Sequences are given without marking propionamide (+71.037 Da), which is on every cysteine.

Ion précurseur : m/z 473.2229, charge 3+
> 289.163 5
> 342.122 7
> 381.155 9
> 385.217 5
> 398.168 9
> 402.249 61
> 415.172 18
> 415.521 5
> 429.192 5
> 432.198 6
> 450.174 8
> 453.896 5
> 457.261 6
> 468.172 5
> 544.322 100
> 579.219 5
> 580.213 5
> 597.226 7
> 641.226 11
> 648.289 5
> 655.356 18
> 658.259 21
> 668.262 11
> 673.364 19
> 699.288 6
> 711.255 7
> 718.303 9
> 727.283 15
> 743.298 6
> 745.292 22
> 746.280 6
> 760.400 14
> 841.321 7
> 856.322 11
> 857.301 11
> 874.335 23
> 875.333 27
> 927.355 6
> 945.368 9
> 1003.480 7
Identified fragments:
mz,ion
289.16,y2 +NR
402.25,y3 +I
544.32,y5 +AA
673.36,y6 +E
760.40,y7 +S
1003.48,y9 +QD
415.17,b3 +NYH
658.26,b5 +QD
745.29,b6 +S
874.34,b7 +E
945.37,b8 +A
385.22,y3-NH3
655.36,y6-H2O
641.23,b5-NH3
727.28,b6-H2O
856.32,b7-H2O
857.30,b7-NH3
927.36,b8-H2O
381.16,int. HQD
429.19,int. YHQ
Putative peptide: NYHQDSEAAINR
Est. probability: 0.99
Formula: C58H88N20O22
Calculated mass: 1416.6382 Da
Precursor error: +6.1 ppm
Matched intensity: 72%
Bonds covered: 7 of 11
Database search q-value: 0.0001
Species: Homo sapiens
Neutral mass: 1416.647 Da
Peptide ends: one end was not made by the enzyme
Order taken from the database: N1-H3, Q4-D5, N11-R12

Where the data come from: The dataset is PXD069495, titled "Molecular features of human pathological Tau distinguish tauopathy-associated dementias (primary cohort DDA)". Organism of origin: Homo sapiens. Sample conditions: material: cerebral cortex; clinical group: Alzheimer disease; extract: sarkosyl-insoluble fraction. Protease for the digest: trypsin. The mass spectrometer used for acquisition was timsTOF Pro.